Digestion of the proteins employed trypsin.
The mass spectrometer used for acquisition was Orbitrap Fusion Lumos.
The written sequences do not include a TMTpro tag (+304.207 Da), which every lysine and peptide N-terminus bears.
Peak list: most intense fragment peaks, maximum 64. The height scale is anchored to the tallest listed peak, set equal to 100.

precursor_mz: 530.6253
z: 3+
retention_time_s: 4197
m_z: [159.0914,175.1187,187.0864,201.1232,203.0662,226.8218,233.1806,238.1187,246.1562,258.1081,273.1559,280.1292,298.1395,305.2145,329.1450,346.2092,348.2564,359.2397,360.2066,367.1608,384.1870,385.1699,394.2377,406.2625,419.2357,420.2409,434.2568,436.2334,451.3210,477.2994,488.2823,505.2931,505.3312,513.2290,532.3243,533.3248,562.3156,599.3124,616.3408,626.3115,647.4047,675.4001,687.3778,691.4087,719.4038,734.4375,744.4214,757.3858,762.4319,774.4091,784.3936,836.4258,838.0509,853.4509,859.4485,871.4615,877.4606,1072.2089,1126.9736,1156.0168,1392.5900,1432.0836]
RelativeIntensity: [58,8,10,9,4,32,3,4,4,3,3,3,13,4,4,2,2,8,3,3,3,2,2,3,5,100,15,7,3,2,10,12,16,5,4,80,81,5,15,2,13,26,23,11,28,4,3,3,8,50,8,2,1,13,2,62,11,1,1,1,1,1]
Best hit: DIWPSAQEIAR, probability 0.99
Modifications: only the fixed ones | Chemical formula: C65[13C]7H113N17[15N]2O21 | Calculated monoisotopic mass: 1588.8534 Da | Share of listed intensity explained: 63% | Bonds covered: 10 of 10 | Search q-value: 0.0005 | Neutral mass: 1588.854 Da
Ions assigned: {"immonium W": 159.0914, "y1": 175.1187, "y2": 246.1562, "QE internal": 258.1081, "tag ion": 305.2145, "AQE internal": 329.1450, "y3": 359.2397, "PSAQ internal": 384.1870, "b1": 420.2409, "y8(2+)": 436.2334, "y4": 488.2823, "a2": 505.3312, "PSAQE internal": 513.2290, "b2": 533.3248, "y5-NH3": 599.3124, "y5": 616.3408, "PSAQEI internal": 626.3115, "y6": 687.3778, "a3": 691.4087, "b3": 719.4038, "y7-NH3": 757.3858, "y7": 774.4091, "y8-H2O": 853.4509, "y8": 871.4615}